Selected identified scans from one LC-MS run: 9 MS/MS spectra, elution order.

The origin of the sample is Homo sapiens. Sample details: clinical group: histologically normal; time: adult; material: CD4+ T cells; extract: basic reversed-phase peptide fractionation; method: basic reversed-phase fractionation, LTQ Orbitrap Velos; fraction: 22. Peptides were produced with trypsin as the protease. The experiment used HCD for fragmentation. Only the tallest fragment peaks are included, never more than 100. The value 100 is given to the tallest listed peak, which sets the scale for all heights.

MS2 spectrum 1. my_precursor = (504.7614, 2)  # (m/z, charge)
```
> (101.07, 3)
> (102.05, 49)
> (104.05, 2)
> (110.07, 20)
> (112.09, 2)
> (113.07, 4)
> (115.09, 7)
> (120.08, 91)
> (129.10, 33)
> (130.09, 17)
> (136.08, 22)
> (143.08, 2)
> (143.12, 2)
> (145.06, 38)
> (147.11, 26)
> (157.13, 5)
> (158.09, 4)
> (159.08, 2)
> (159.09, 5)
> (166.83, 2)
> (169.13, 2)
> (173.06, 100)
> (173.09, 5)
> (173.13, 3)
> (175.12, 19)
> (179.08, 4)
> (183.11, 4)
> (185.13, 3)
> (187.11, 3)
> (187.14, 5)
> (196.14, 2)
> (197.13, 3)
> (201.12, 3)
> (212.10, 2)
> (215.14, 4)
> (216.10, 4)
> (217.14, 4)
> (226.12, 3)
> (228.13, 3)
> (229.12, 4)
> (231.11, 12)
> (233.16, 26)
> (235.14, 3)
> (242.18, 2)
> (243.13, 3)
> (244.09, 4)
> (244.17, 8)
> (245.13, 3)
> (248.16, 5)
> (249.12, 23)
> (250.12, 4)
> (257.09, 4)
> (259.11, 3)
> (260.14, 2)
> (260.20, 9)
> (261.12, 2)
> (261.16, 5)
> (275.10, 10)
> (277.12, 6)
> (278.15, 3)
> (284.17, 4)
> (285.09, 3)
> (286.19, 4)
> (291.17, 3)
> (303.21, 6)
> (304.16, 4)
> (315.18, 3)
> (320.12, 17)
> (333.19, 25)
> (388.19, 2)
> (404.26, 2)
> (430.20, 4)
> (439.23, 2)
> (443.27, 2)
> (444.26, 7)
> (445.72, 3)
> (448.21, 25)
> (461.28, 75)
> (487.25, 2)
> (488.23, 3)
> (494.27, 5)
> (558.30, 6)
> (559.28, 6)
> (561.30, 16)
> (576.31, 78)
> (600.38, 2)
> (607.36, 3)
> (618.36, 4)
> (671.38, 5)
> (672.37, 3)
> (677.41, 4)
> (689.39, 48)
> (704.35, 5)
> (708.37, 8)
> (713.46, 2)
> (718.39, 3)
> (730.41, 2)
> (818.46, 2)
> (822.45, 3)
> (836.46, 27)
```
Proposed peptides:
* [Carbamyl]-EFLDGTRK - 0.99
Interpreted peaks:
ion	m/z
imm(E)	102.05
imm(R-NH3)	112.09
imm(F)	120.08
y1-H2O	129.10
y1-NH3	130.09
a1	145.06
y1	147.11
internal GT	159.08
b1	173.06
internal LD-CO	201.12
internal LD	229.12
internal FL-CO	233.16
internal FL	261.16
y2-NH3	286.19
y2	303.21
internal GTR	315.18
b2	320.12
y3	404.26
internal DGTR	430.20
y4-H2O	443.27
y4-NH3	444.26
y4	461.28
y5-H2O	558.30
y5-NH3	559.28
y5	576.31
y6-H2O	671.38
y6-NH3	672.37
y6	689.39
y7-H2O	818.46
y7	836.46

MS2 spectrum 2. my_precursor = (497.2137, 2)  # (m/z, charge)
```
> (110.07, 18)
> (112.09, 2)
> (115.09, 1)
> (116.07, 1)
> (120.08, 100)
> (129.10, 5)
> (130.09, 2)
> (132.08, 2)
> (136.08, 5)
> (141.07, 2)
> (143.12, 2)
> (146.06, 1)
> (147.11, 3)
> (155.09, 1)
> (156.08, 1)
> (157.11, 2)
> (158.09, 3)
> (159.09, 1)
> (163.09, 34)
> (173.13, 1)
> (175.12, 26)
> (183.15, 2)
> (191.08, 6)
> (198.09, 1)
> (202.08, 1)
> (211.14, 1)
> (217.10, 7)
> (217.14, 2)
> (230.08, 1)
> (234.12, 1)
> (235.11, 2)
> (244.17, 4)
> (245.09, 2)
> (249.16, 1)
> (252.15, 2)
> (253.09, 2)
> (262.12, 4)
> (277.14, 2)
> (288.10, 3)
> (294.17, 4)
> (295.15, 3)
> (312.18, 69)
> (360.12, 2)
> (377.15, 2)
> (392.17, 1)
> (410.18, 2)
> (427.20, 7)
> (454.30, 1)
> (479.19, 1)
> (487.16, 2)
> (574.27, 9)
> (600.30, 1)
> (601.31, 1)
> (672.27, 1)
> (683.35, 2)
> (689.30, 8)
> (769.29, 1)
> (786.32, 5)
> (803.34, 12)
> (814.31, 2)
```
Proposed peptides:
* [Carbamyl]-FNDFDHR - 0.99
Interpreted peaks:
ion	m/z
imm(H)	110.07
imm(R-NH3)	112.09
imm(F)	120.08
y1-H2O	157.11
y1-NH3	158.09
a1	163.09
y1	175.12
b1	191.08
internal ND-CO	202.08
internal ND	230.08
internal DH	253.09
b2-NH3	288.10
y2-H2O	294.17
y2-NH3	295.15
y2	312.18
internal NDF	377.15
y3-NH3	410.18
y3	427.20
y4	574.27
y5-NH3	672.27
y5	689.30
y6-NH3	786.32
y6	803.34

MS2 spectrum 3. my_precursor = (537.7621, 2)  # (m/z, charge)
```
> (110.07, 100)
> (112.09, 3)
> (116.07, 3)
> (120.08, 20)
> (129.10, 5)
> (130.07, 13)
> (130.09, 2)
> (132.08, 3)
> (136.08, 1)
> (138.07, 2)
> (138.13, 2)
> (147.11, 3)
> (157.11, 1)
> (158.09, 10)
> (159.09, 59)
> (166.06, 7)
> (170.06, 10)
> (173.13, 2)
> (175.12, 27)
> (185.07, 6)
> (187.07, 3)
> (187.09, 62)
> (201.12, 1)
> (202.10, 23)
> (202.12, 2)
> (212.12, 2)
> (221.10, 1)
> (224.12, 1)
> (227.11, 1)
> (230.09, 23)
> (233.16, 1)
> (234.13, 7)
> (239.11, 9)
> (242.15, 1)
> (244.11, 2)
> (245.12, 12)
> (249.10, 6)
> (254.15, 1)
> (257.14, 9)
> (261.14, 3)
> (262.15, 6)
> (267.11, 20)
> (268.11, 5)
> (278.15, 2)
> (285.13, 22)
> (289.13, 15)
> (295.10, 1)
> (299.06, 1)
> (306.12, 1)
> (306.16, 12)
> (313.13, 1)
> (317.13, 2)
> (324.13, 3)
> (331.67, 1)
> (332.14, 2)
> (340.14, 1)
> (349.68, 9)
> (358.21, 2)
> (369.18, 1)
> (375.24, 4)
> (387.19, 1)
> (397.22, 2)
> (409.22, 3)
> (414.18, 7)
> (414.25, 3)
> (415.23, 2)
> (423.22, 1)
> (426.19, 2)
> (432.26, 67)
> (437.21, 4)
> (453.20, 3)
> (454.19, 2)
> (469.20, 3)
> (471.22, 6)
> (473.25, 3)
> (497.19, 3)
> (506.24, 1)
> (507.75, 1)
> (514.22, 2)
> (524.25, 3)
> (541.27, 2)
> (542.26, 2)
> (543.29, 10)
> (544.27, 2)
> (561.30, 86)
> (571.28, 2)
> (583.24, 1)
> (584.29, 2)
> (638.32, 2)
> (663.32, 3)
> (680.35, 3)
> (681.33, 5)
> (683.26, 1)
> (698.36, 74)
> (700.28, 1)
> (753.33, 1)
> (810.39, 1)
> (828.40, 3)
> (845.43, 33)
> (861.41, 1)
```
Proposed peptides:
* [Carbamyl]-WFHEGLSR - 0.99
Interpreted peaks:
ion	m/z
imm(H)	110.07
imm(R-NH3)	112.09
imm(F)	120.08
y1-H2O	157.11
y1-NH3	158.09
imm(W)	159.09
internal LS-CO	173.13
y1	175.12
internal EG	187.07
internal LS	201.12
a1	202.10
b1	230.09
internal HE-CO	239.11
y2-NH3	245.12
internal HE-H2O	249.10
internal FH-CO	257.14
y2	262.15
internal HE	267.11
internal FH	285.13
internal HEG-H2O	306.12
b4-H2O++	313.13
internal HEG	324.13
y6++	349.68
y3-NH3	358.21
y3	375.24
internal EGLS	387.19
internal FHE	414.18
y4-H2O	414.25
y4-NH3	415.23
y7++	423.22
y4	432.26
internal HEGL	437.21
b3	514.22
y5-H2O	543.29
y5-NH3	544.27
y5	561.30
y6-H2O	680.35
y6-NH3	681.33
y6	698.36
b5	700.28
y7-NH3	828.40
y7	845.43

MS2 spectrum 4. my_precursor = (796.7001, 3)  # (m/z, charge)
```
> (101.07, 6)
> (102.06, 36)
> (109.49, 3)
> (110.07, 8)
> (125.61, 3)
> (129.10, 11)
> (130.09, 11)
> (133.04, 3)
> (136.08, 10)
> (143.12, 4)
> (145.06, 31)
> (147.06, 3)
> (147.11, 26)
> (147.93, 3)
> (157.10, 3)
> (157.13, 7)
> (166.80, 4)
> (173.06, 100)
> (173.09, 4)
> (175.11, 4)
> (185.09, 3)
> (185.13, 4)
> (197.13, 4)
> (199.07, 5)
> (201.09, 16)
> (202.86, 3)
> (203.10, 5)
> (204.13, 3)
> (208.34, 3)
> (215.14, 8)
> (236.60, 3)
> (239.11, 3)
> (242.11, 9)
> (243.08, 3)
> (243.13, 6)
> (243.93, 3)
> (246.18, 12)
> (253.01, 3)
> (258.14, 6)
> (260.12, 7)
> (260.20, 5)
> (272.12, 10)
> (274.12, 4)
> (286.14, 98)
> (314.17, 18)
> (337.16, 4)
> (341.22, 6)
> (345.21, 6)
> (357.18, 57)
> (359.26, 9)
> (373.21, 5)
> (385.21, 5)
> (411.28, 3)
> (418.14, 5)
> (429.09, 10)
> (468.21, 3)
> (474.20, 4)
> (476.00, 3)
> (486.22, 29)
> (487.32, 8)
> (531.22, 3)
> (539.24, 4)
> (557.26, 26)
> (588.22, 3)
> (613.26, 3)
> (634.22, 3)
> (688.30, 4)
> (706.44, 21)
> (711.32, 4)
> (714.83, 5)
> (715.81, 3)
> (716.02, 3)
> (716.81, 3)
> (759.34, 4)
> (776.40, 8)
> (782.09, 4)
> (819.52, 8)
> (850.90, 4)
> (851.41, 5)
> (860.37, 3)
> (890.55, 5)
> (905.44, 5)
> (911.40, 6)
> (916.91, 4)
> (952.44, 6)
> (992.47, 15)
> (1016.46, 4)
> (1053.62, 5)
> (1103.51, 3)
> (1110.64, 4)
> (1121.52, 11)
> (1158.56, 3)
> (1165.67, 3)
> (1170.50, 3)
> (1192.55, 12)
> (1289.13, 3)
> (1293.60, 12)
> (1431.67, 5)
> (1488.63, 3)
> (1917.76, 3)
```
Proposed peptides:
* [Carbamyl]-ELAEAMAAQHTAESEC[Carbamidomethyl]EQLVK - 0.99
Interpreted peaks:
ion	m/z
imm(Q)	101.07
imm(E)	102.06
imm(H)	110.07
y1-H2O	129.10
y1-NH3	130.09
imm(C(cam))	133.04
a1	145.06
y1	147.11
internal LA-CO	157.13
b1	173.06
internal TA	173.09
internal LA	185.13
internal AE	201.09
internal HT	239.11
y2	246.18
a2	258.14
internal AEA	272.12
internal AMA	274.12
b2	286.14
internal LAE	314.17
internal AQH	337.16
internal QLV	341.22
b3	357.18
y3	359.26
internal LAEA	385.21
internal C[Carbamidomethyl]EQ	418.14
b4-H2O	468.21
b4	486.22
y4	487.32
internal C[Carbamidomethyl]EQL	531.22
b5-H2O	539.24
b5	557.26
b6	688.30
b7	759.34
y6	776.40
y15++	850.90
y15++ isotope	851.41
y7	905.44
y8	992.47
y18++	1016.46
y9-H2O	1103.51
y9	1121.52
y10	1192.55
y11	1293.60

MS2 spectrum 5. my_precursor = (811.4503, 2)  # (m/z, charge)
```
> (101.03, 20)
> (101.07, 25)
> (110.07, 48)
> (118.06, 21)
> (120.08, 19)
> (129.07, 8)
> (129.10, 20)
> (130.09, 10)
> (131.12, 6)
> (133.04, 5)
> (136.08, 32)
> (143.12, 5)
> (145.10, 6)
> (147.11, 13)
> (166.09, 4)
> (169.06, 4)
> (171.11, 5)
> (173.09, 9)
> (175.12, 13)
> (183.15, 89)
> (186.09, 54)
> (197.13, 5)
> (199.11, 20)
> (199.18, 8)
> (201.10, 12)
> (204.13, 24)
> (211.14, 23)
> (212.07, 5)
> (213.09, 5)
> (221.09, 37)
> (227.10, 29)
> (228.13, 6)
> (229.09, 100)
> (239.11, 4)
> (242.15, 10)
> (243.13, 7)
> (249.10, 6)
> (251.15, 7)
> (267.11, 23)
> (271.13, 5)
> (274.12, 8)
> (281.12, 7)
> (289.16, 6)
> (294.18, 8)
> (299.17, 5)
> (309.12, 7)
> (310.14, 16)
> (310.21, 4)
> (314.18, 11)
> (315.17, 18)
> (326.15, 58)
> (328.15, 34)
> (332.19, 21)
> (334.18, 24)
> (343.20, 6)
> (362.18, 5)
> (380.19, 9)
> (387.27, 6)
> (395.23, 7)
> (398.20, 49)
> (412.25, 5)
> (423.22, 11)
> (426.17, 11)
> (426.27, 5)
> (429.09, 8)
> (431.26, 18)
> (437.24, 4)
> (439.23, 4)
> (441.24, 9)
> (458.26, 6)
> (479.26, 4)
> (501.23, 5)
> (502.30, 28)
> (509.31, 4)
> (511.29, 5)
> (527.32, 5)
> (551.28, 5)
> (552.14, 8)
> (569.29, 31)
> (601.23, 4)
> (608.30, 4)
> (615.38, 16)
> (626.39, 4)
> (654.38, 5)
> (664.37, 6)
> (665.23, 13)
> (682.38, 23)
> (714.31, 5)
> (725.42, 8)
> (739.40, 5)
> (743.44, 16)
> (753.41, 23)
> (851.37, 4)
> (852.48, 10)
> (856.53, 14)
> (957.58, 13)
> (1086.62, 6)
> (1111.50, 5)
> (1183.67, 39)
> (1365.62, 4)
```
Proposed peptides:
* [Carbamyl]-GQPLPETLQLAVQGK - 0.99
Interpreted peaks:
ion	m/z
b1	101.03
imm(Q)	101.07
y1-H2O	129.10
y1-NH3	130.09
y1	147.11
a2	201.10
y2	204.13
b2-NH3	212.07
b2	229.09
internal AVQ	299.17
b3-NH3	309.12
internal PET-H2O	310.14
y3-H2O	314.18
y3-NH3	315.17
b3	326.15
internal PET	328.15
y3	332.19
internal TLQ	343.20
internal QLAV	412.25
internal LQLA	426.27
y4	431.26
internal PLPE	437.24
b4	439.23
internal LPET	441.24
y5	502.30
internal PETLQ	569.29
y6	615.38
internal PETLQL	682.38
y7	743.44
y8	856.53
y9	957.58
y10	1086.62
y11	1183.67

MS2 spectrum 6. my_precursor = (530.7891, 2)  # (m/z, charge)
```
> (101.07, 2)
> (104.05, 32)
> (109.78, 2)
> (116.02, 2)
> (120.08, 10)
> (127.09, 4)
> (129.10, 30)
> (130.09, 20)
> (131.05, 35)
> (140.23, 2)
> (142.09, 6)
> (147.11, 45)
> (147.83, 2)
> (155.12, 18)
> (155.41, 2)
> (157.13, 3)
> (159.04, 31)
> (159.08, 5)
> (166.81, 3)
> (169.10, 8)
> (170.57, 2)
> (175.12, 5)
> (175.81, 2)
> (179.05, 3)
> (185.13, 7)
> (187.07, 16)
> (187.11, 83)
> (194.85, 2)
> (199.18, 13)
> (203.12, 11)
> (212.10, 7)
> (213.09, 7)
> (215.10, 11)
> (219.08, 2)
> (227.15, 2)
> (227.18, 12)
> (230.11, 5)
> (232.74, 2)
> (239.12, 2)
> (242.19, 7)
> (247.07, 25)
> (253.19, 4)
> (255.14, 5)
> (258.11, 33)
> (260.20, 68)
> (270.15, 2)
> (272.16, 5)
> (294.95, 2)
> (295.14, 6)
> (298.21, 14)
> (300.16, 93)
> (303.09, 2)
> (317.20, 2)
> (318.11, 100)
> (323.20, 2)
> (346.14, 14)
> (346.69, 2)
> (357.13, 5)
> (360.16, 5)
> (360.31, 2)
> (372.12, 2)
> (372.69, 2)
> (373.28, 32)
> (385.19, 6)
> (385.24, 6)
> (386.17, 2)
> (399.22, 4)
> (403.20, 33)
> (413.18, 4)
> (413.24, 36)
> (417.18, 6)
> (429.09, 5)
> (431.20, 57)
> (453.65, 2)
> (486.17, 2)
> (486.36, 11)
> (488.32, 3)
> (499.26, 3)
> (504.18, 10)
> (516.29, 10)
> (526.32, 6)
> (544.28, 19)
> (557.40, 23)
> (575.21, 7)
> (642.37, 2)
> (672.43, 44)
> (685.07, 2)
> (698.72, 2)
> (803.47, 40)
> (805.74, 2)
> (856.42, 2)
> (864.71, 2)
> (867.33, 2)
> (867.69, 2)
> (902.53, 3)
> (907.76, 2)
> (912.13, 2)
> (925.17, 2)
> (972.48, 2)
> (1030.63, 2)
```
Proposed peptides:
* [Carbamyl]-DVMDALILK - 0.99
Interpreted peaks:
ion	m/z
imm(M)	104.05
y1-H2O	129.10
y1-NH3	130.09
a1	131.05
y1	147.11
b1	159.04
a2	230.11
y2-H2O	242.19
b2	258.11
y2	260.20
internal ALI	298.21
internal DAL	300.16
internal MDA	318.11
internal VMD	346.14
y3	373.28
internal DALI	413.24
internal VMDA	417.18
internal MDAL	431.20
b4-H2O	486.17
y4	486.36
b4	504.18
y5	557.40
b5	575.21
y6	672.43
y7	803.47
y8	902.53

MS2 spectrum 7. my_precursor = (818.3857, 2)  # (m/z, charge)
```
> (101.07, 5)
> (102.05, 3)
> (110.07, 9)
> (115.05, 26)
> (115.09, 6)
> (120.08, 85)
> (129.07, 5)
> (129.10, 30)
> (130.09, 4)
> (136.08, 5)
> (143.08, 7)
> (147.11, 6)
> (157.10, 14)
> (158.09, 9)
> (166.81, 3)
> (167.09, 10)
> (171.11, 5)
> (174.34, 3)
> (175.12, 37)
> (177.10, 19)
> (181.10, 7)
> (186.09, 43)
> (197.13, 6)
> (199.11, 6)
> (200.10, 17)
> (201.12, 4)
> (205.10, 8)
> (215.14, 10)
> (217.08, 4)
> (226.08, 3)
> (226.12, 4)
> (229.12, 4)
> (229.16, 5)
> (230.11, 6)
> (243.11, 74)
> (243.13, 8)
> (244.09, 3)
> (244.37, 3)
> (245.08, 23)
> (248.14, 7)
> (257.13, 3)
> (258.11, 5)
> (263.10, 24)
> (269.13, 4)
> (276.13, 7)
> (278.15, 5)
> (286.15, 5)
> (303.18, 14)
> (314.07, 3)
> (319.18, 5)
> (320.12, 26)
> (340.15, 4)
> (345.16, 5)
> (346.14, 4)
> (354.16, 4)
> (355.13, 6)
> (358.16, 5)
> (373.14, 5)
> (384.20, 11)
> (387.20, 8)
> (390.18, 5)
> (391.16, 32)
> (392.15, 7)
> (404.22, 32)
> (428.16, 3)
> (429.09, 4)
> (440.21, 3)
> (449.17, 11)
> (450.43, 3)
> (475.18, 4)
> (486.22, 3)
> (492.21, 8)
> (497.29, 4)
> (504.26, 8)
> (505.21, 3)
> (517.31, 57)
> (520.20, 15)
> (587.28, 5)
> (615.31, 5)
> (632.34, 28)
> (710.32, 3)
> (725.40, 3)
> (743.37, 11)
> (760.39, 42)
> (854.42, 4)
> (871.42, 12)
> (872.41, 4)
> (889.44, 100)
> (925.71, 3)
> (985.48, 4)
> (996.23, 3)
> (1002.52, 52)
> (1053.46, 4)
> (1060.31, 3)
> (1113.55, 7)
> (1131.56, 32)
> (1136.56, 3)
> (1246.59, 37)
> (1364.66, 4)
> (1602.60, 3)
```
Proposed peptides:
* [Carbamyl]-AAGFDEIEQDLTQR - 0.99
Interpreted peaks:
ion	m/z
imm(Q)	101.07
imm(E)	102.05
b1	115.05
imm(F)	120.08
internal AG	129.07
a2	158.09
y1	175.12
internal GF-CO	177.10
b2	186.09
internal LT-H2O	197.13
internal DL-CO	201.12
internal GF	205.10
internal LT	215.14
internal DE-CO	217.08
internal DL	229.12
internal TQ	230.11
b3	243.11
internal EI	243.13
internal QD	244.09
internal DE	245.08
internal EQ	258.11
internal FD	263.10
internal AGF	276.13
y2-NH3	286.15
y2	303.18
internal GFD	320.12
internal DEI-H2O	340.15
internal EQD-H2O	355.13
internal DEI	358.16
internal EQD	373.14
y3-NH3	387.20
b4	390.18
internal AGFD	391.16
internal FDE	392.15
y3	404.22
internal GFDE	449.17
internal IEQD	486.22
b5	505.21
y4	517.31
y5-NH3	615.31
y5	632.34
y6-NH3	743.37
y6	760.39
y7-H2O	871.42
y7-NH3	872.41
y7	889.44
y8	1002.52
y9-H2O	1113.55
y9	1131.56
y10	1246.59

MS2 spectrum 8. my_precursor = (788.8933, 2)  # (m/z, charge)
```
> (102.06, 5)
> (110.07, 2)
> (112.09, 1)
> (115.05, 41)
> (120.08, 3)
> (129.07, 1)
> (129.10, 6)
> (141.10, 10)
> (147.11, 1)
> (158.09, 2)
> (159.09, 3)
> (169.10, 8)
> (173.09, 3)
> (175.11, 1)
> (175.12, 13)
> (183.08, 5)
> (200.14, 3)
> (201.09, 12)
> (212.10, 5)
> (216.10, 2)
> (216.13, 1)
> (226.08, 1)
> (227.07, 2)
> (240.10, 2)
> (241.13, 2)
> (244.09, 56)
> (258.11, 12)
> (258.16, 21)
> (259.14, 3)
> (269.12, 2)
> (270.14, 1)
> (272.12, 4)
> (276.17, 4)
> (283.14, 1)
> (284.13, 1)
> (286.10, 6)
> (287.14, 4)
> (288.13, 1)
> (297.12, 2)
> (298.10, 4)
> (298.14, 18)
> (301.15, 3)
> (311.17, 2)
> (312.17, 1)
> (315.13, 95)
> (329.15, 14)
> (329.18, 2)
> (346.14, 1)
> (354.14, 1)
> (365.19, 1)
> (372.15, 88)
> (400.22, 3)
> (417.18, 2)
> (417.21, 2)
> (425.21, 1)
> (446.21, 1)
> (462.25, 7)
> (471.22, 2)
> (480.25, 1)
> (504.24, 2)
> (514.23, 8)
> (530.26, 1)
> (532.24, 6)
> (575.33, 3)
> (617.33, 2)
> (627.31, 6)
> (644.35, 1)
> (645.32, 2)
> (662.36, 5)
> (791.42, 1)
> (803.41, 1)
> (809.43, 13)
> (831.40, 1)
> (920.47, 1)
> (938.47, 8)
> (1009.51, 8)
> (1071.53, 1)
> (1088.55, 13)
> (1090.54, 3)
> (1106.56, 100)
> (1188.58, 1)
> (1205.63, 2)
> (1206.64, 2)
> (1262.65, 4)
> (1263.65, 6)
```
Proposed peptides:
* [Carbamyl]-AEAGVPAEFSIWTR - 0.99
Interpreted peaks:
ion	m/z
imm(E)	102.06
imm(R-NH3)	112.09
b1	115.05
imm(F)	120.08
internal AG	129.07
internal PA-CO	141.10
y1-NH3	158.09
imm(W)	159.09
internal PA	169.10
internal EA-CO	173.09
y1	175.12
internal EA-H2O	183.08
internal EA	201.09
a2	216.10
b2-H2O	226.08
internal EAG-H2O	240.10
b2	244.09
internal EAG	258.11
y2-H2O	258.16
y2-NH3	259.14
y2	276.17
a3	287.14
internal WT	288.13
b3-H2O	297.12
internal PAE	298.14
b3	315.13
b4-H2O	354.14
b4	372.15
y3	462.25
b5	471.22
internal PAEFS	532.24
y4	575.33
y5-H2O	644.35
internal PAEFSI	645.32
y5	662.36
y6-H2O	791.42
y6	809.43
y7-H2O	920.47
y7	938.47
y8	1009.51
y9-H2O	1088.55
y9	1106.56
y10	1205.63
y10 isotope	1206.64
y11	1262.65

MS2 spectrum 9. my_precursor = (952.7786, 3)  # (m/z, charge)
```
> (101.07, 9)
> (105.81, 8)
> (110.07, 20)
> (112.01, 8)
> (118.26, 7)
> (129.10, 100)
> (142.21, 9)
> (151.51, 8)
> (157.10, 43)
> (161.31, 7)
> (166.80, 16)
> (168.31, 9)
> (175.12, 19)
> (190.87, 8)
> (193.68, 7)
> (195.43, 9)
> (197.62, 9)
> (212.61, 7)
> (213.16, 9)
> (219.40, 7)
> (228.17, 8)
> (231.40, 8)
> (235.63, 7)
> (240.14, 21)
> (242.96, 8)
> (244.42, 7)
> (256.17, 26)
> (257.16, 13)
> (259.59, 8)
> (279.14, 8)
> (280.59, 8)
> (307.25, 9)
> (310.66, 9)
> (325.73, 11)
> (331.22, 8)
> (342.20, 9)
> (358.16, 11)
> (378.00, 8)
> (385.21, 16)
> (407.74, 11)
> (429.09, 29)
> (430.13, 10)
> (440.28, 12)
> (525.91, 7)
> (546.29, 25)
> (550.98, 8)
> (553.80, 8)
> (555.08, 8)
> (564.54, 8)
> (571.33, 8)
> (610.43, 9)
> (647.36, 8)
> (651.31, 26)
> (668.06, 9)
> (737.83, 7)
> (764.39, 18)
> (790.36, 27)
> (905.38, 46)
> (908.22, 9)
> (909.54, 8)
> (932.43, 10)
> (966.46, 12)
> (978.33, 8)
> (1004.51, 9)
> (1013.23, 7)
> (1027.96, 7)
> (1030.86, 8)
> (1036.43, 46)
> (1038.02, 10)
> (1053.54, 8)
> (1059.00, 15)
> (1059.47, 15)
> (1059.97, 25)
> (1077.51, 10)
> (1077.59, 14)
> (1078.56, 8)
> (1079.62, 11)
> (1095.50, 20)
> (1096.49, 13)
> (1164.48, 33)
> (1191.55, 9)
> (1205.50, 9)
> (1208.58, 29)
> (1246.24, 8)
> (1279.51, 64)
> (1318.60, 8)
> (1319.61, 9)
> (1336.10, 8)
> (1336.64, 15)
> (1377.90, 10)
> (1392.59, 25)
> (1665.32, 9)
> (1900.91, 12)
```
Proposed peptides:
* [Carbamyl]-LVEEHLDSEIQKLDQMDEDELER - 0.99
Interpreted peaks:
ion	m/z
imm(Q)	101.07
imm(H)	110.07
a1	129.10
b1	157.10
y1	175.12
a2	228.17
b2	256.17
internal QK	257.16
internal VEE	358.16
b3	385.21
y4	546.29
b5	651.31
b6	764.39
y6	790.36
y7	905.38
b8	966.46
y8	1036.43
b9	1095.50
y9	1164.48
b10	1208.58
y10	1279.51
b11-NH3	1319.61
b11	1336.64
y11	1392.59